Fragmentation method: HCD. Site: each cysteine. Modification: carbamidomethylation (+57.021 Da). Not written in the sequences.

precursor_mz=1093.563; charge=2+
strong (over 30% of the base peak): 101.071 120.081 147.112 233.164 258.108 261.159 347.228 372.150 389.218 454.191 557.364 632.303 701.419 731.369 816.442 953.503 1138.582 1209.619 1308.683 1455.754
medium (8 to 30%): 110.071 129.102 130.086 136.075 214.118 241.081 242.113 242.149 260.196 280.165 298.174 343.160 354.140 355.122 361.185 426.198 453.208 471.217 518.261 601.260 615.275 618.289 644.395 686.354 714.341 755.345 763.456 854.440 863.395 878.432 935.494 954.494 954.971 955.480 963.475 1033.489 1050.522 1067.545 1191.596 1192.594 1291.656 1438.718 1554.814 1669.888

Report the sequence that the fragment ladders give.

For precursor m/z 1093.563 and charge 2+: neutral mass 2185.111 Da.

Series: y; read from: C-terminus; start: water plus a proton (19.018):
y1 147.112: +128.094 = K
y2 260.196: +113.084 = L/I
y3 347.228: +87.032 = S
y5 557.364: +210.136 = a gap consistent with L/I + P
y6 644.395: +87.031 = S
y7 701.419: +57.024 = G
y8 816.442: +115.023 = a gap consistent with D
y9 953.503: +137.061 = H
y10 1067.545: +114.042 = N
y11 1138.582: +71.037 = A
y12 1209.619: +71.037 = A
y13 1308.683: +99.064 = V
y14 1455.754: +147.071 = F
y15 1554.814: +99.060 = V
From: last y ion; to: whole peptide (MH+); difference: 631.30 = residues left unassigned

b series, read from the N-terminus, beginning at a proton (1.007):
b2 261.159: +260.152 = a gap consistent with F + L/I
b3 389.218: +128.059 = Q
b4 518.261: +129.043 = E
b5 632.303: +114.042 = N
b6 731.369: +99.066 = V
b7 878.432: +147.063 = F

Together the steps give <260.152>QENVFVAANH<115.023>GS<210.136>SLK, with each open stretch written as its mass. Leu and Ile weigh the same, so both are written L.

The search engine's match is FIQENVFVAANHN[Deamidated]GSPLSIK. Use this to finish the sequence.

260.152 Da is FI, whose residues add up to 260.152.
115.023 Da is N[Deamidated], whose residues add up to 115.027.
210.136 Da is PL, whose residues add up to 210.137.
Peptide mass: 2185.117 Da (calculated).

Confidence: firm
Marked peaks: 147.11 = y1 +K, 260.20 = y2 +I, 347.23 = y3 +S, 557.36 = y5 +PL, 644.40 = y6 +S, 701.42 = y7 +G, 816.44 = y8 +N[Deamidated], 953.50 = y9 +H, 1067.55 = y10 +N, 1138.58 = y11 +A, 1209.62 = y12 +A, 1308.68 = y13 +V, 1455.75 = y14 +F, 1554.81 = y15 +V, 261.16 = b2 +FI, 389.22 = b3 +Q, 518.26 = b4 +E, 632.30 = b5 +N, 731.37 = b6 +V, 878.43 = b7 +F, 129.10 = y1-18, 130.09 = y1-17, 935.49 = y9-18, 1050.52 = y10-17, 1192.59 = y12-17, 1291.66 = y13-17, 1438.72 = y14-17, 615.28 = b5-17, 714.34 = b6-17, 954.97 = b18-18(2+), 233.16 = a2, 214.12 = int(NV), 242.11 = int(GSP), 242.15 = int(IQ), 258.11 = int(QE), 280.17 = int(SPL-18), 298.17 = int(SPL), 343.16 = int(ENV), 354.14 = int(QEN-18), 361.19 = int(NVF), 372.15 = int(QEN), 471.22 = int(QENV), 101.07 = imm Q, 110.07 = imm H, 120.08 = imm F, 955.48 = b18-18(2+) M+1